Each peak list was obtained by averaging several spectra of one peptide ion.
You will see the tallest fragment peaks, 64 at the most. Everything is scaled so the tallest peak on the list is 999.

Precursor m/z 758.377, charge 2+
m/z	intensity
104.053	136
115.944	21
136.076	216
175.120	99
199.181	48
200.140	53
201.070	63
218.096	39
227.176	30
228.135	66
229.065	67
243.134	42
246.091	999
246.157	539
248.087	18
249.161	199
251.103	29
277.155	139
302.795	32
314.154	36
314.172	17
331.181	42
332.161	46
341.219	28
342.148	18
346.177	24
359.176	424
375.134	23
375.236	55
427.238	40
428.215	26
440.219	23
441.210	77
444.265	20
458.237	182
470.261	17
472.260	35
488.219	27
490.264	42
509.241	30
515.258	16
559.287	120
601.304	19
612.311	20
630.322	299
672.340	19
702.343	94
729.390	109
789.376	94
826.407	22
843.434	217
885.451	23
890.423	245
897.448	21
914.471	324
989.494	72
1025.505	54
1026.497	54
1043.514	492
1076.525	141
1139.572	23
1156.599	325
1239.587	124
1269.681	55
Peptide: MN(+0.98)IIEANVATPDAR 99%
Mods: deamidation on N2; Molecular formula: C63H106N18O23S; Intensity explained: 49%; Source protein: 6,7-dimethyl-8-ribityllumazine synthase (ribE, P61714); Position in protein: 1-14
Fragment ions:
* 175.120 = y1
* 246.157 = y2
* 458.237 = y4
* 559.287 = y5
* 630.322 = y6
* 729.390 = y7
* 843.434 = y8
* 914.471 = y9
* 1043.514 = y10
* 1156.599 = y11
* 1269.681 = y12
* 440.219 = y4-H2O
* 441.210 = y4-NH3
* 612.311 = y6-H2O
* 826.407 = y8-NH3
* 897.448 = y9-NH3
* 1025.505 = y10-H2O
* 1026.497 = y10-NH3
* 1139.572 = y11-NH3
* 229.065 = b2-H2O
* 342.148 = b3-H2O
* 332.161 = a3
* 199.181 = int II-CO
* 227.176 = int II
* 243.134 = int IE
* 314.172 = int IEA
* 428.215 = int IEAN
* 104.053 = imm(M)

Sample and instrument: The sample analysed here came from Escherichia coli. The method of fragmentation was HCD.